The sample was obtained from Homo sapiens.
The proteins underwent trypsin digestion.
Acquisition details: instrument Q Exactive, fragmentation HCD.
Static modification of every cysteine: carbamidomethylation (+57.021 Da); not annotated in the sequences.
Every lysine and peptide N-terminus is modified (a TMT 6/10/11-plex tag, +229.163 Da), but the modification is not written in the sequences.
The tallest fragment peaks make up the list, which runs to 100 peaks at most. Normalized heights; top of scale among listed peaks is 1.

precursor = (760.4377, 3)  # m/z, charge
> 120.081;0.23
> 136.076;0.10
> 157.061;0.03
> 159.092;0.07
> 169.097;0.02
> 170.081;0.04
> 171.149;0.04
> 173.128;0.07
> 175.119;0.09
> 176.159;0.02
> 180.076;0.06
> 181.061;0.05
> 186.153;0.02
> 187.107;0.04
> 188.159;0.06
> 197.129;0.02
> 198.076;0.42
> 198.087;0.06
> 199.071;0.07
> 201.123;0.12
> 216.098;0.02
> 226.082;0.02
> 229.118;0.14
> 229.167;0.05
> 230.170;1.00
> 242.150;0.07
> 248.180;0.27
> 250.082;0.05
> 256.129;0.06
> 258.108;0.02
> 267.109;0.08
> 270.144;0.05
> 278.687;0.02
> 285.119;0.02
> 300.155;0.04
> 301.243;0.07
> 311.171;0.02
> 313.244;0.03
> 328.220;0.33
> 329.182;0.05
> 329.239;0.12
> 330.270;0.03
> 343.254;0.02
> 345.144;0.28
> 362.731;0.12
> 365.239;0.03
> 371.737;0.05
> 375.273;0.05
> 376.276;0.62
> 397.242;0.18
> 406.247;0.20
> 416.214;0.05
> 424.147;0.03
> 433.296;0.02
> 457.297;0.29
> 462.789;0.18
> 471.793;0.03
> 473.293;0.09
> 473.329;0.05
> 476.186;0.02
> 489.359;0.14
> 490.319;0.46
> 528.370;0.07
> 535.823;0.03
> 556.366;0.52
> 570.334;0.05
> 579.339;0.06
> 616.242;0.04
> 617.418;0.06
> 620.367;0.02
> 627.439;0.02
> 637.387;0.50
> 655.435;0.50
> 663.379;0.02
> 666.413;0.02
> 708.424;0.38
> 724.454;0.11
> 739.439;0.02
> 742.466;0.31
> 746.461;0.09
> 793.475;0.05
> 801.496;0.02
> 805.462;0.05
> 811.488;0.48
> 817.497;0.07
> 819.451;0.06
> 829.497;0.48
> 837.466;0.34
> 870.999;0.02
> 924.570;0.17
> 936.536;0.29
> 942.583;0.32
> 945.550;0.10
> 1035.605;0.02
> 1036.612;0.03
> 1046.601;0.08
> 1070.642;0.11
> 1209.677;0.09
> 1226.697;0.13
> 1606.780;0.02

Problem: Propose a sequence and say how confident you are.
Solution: VQVVSSLQSSVVEAFNK
How sure: very strong, 99%

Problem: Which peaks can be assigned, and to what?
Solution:
- 120.08: imm F
- 169.10: int VS-18
- 173.13: int SL-28
- 187.11: int VS
- 198.09: int QS-18
- 201.12: int SL
- 216.10: int QS
- 229.12: int VE
- 230.17: whole tag
- 242.15: int LQ
- 300.16: int VEA
- 301.24: a1
- 311.17: int SLQ-18
- 329.18: int SLQ
- 329.24: b1
- 376.28: y1
- 416.21: int SSLQ
- 457.30: b2
- 473.29: y2-17
- 490.32: y2
- 528.37: a3
- 556.37: b3
- 620.37: y3-17
- 627.44: a4
- 637.39: y3
- 655.44: b4
- 708.42: y4
- 724.45: b5-18
- 742.47: b5
- 811.49: b6-18
- 819.45: y5-18
- 829.50: b6
- 837.47: y5
- 924.57: b7-18
- 936.54: y6
- 942.58: b7
- 1035.61: y7
- 1036.61: y7 isotope
- 1070.64: b8
- 1209.68: y9
- 1226.70: b10-18

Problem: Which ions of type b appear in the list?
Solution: b1, b2, b3, b4, b5, b6, b7 and b8.